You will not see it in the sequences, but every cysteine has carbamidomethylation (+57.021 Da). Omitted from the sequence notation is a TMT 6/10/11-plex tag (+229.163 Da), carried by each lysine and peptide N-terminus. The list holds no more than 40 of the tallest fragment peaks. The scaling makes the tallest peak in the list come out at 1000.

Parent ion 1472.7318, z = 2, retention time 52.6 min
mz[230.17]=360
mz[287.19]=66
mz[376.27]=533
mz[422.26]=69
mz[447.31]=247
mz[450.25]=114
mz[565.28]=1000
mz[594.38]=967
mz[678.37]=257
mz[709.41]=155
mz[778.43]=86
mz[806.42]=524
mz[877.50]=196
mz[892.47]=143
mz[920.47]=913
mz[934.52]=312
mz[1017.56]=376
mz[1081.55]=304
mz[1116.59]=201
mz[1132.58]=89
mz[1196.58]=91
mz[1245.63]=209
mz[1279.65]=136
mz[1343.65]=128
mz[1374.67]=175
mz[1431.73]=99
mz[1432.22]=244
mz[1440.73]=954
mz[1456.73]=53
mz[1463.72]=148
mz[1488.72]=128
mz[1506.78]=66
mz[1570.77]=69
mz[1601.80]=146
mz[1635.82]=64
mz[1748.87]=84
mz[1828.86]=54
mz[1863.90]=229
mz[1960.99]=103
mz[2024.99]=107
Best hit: GYDLQNPVEENIFDM(ox)GPADFAK
Certainty: firm
Not ruled out: none in contention
Mods: oxidation on M15 | Molecular formula: C126[13C]8H200N28[15N]2O42S | Theoretical neutral mass: 2943.4366 Da | Bond coverage: 19 of 21 | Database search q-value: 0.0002 | Residues the ladder does not order: P7-V8, P17-A18
Assigned peaks: 230.17 tag ion, 287.19 b1, 376.27 y1, 422.26 a2, 447.31 y2, 450.25 b2, 565.28 b3, 594.38 y3, 678.37 b4, 709.41 y4, 778.43 a5, 806.42 b5, 877.50 y6, 892.47 a6, 920.47 b6, 934.52 y7, 1017.56 y8-CH4SO, 1081.55 y8, 1116.59 b8, 1132.58 y9-CH4SO, 1196.58 y9, 1245.63 b9, 1279.65 y10-CH4SO, 1343.65 y10, 1374.67 b10, 1440.73 precursor-CH4SO 2+, 1456.73 y11, 1463.72 precursor-H2O 2+, 1488.72 b11, 1506.78 y12-CH4SO, 1570.77 y12, 1601.80 b12, 1635.82 y13-CH4SO, 1748.87 b13, 1828.86 y14, 1863.90 b14, 1960.99 y16-CH4SO, 2024.99 y16

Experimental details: Organism(s): Oceanidesulfovibrio marinus. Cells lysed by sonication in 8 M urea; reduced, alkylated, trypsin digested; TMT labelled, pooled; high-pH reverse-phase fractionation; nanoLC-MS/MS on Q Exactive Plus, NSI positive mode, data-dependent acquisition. Experimental condition: run type: fraction series; strain: CS1; material: cells. Digested with trypsin. The spectra come from Q Exactive Plus, and fragmentation was by HCD.